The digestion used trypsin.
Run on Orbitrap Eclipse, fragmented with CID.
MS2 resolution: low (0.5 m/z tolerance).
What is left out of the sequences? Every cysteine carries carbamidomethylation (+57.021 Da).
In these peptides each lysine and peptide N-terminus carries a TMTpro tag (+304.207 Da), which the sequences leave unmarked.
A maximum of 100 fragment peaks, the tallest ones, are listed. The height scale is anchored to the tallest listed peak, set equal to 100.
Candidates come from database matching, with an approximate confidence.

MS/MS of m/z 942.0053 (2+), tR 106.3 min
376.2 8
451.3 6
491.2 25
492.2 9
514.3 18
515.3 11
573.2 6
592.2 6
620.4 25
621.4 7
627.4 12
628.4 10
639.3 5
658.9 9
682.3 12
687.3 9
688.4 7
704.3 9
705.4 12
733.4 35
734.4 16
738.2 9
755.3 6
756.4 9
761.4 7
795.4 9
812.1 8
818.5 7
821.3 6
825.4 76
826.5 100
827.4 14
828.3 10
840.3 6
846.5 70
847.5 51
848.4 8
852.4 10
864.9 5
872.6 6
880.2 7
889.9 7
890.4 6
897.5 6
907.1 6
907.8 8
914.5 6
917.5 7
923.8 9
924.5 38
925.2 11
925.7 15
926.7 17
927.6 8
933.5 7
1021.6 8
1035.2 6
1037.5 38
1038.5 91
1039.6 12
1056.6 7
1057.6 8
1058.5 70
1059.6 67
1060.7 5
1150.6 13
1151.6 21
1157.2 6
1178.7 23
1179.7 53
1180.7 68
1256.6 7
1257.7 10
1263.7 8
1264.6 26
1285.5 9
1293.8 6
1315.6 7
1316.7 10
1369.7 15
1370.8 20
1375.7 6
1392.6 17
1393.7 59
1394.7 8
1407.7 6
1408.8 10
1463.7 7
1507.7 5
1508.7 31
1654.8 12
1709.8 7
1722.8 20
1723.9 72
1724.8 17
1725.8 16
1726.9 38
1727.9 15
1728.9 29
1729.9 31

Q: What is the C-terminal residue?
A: Arginine, i.e. R.

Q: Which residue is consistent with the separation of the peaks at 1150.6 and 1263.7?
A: They sit 113.1 apart, and that matches leucine or isoleucine (L/I) (residue mass 113.1).

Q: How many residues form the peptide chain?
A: It contains 13 residues.

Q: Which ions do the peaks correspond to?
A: {"y5": 639.3, "y6": 825.4, "y8": 1037.5, "y9": 1150.6, "y10": 1263.7, "y11": 1392.6, "y12": 1507.7, "b1": 376.2, "b2": 491.2, "b3": 620.4, "b4": 733.4, "b5": 846.5, "b7": 1058.5, "b9": 1315.6, "y11-NH3": 1375.7, "a3": 592.2, "a4": 705.4, "a5": 818.5, "b2 iso1": 492.2, "b3 iso1": 621.4, "b4 iso1": 734.4}

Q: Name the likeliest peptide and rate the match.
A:
  ADELLPDWAFFVR (high)

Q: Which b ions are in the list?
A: b1, b2, b3, b4, b5, b7 and b9.

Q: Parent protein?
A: Chaperone protein HtpG (KY5_5619c, A0A291QGJ1), residues 276 to 288; number of other genes with the same peptide: 1.

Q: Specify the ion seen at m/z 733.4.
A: The ion observed at m/z 733.4 is b4. It represents the first 4 residues (ADEL), charge 1+.

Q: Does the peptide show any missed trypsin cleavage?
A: No site was missed.